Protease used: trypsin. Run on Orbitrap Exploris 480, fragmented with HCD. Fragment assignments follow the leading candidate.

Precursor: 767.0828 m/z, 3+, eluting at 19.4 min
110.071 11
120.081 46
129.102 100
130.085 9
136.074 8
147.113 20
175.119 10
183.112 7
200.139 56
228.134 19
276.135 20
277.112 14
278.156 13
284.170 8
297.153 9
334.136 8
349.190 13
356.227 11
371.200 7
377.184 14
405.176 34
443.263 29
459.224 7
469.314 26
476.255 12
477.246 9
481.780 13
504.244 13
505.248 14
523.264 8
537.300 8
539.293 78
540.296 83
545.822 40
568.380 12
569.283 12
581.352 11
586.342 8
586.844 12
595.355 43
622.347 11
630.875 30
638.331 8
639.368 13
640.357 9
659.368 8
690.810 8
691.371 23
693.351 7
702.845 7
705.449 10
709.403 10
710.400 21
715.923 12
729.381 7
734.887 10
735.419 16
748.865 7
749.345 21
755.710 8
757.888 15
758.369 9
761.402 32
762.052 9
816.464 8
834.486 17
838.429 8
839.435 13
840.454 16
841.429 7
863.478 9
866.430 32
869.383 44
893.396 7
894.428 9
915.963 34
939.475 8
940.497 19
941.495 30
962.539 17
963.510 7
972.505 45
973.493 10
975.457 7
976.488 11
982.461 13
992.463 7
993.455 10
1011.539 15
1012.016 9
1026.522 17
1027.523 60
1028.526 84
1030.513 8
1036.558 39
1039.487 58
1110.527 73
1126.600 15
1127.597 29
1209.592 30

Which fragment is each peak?
147.113 [y1], 278.156 [y2], 349.190 [y3], 569.283 [y5], 869.383 [y8], 982.461 [y9], 1039.487 [y10], 1110.527 [y11], 1209.592 [y12], 866.430 [y16²⁺], 915.963 [y17²⁺], 972.505 [y18²⁺], 1036.558 [y19²⁺], 691.371 [y19³⁺], 228.134 [b2], 356.227 [b3], 469.314 [b4], 568.380 [b5], 705.449 [b6], 834.486 [b7], 962.539 [b8], 481.780 [b8²⁺], 545.822 [b9²⁺], 595.355 [b10²⁺], 630.875 [b11²⁺], 715.923 [b13²⁺], 1011.539 [b19²⁺], 129.102 [y1-H2O], 130.085 [y1-NH3], 963.510 [y18-H2O²⁺], 816.464 [b7-H2O], 537.300 [b9-NH3²⁺], 586.342 [b10-H2O²⁺], 586.844 [b10-NH3²⁺], 200.139 [a2], 761.402 [parent-NH3³⁺], 523.264 [internal-HEQK], 110.071 [imm H], 136.074 [imm Y]

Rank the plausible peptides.
1. NLKIVHEQKVAGLGNEGYAMK 99%